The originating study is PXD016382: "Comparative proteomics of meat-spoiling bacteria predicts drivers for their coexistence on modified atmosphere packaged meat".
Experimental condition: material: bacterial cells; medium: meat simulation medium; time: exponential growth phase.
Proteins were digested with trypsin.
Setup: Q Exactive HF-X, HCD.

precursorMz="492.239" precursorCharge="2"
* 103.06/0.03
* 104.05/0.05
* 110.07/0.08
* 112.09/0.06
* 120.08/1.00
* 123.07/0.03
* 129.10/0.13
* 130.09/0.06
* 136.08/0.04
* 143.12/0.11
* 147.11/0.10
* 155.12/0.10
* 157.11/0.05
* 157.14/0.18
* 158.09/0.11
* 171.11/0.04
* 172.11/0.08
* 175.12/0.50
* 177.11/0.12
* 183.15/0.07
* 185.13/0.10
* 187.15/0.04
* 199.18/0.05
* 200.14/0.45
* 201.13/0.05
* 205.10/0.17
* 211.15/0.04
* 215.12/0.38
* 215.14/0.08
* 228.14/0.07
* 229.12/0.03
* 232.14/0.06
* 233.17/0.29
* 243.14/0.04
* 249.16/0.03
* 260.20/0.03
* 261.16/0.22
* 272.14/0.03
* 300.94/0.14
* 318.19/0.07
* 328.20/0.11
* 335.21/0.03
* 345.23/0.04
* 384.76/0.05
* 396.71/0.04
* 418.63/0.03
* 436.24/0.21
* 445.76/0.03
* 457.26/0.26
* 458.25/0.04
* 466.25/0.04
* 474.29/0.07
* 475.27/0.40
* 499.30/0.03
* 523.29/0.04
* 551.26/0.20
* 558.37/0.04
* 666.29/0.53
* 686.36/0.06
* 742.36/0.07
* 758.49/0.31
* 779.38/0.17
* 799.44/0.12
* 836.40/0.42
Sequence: FGIDDFNR
Reliability: firm, 99%
Calculated mass: 982.4508 Da | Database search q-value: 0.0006 | Residues the ladder does not order: F6-N7
Peak labels: 120.08 Imm-F, 666.29 y5, 175.12 y1, 836.40 y7, 436.24 y3, 551.26 y4, 779.38 y6, 205.10 b2, 177.11 a2, 143.12 internal GI-28, 158.09 y1-17, 318.19 b3, 112.09 Imm-R-17, 157.11 y1-18, 201.13 internal ID-28, 171.11 internal GI, 229.12 internal ID, 272.14 y2-17